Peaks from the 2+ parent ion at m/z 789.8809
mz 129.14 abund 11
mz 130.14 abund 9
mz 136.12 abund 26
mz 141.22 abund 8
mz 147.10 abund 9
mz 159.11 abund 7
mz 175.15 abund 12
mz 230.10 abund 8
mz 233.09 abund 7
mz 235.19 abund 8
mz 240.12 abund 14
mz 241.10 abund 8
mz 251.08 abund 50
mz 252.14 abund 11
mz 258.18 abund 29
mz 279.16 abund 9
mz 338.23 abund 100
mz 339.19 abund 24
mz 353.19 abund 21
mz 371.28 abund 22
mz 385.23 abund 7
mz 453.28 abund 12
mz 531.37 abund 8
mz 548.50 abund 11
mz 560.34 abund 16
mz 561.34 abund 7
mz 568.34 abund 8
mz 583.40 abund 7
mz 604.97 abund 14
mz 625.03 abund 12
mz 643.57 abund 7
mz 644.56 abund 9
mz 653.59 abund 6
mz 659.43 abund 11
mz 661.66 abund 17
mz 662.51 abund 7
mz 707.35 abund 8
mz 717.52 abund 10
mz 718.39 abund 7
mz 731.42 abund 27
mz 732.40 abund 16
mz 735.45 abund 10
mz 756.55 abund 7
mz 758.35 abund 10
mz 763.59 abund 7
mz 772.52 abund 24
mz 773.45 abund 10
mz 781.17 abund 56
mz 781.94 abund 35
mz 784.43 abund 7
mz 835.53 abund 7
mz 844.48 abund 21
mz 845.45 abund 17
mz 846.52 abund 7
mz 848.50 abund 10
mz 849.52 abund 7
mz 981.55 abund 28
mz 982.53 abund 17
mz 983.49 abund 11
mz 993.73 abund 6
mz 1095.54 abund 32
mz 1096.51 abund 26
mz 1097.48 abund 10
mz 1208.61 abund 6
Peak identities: {"136.12": "immonium Y", "175.15": "y1+", "230.10": "a2+", "240.12": "b2-H2O+", "258.18": "b2+", "338.23": "y2+", "353.19": "b3-H2O+", "371.28": "b3+", "453.28": "y3+", "548.50": "y8++", "568.34": "y4+", "604.97": "y9++", "661.66": "y10++", "717.52": "b6-H2O+", "731.42": "y5+", "732.40": "y5+ isotope", "735.45": "b6+", "781.17": "precursor-H2O++", "844.48": "y6+", "848.50": "b7+", "849.52": "b7+ isotope", "981.55": "y7+", "982.53": "y7+ isotope", "993.73": "b8-H2O+", "1095.54": "y8+", "1096.51": "y8+ isotope", "1208.61": "y9+"}
Likeliest peptide: EQLLNHLYDDYR [0.99]
Molecular formula: C70H103N19O23; Monoisotopic mass: 1577.7474 Da; Mass error: -0.1 ppm; Bond coverage: 10 of 11; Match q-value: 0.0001

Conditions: Enzymatic digestion was performed using trypsin. Fragmentation: HCD; instrument: Orbitrap Fusion. Fragment m/z values are accurate only to about 0.5.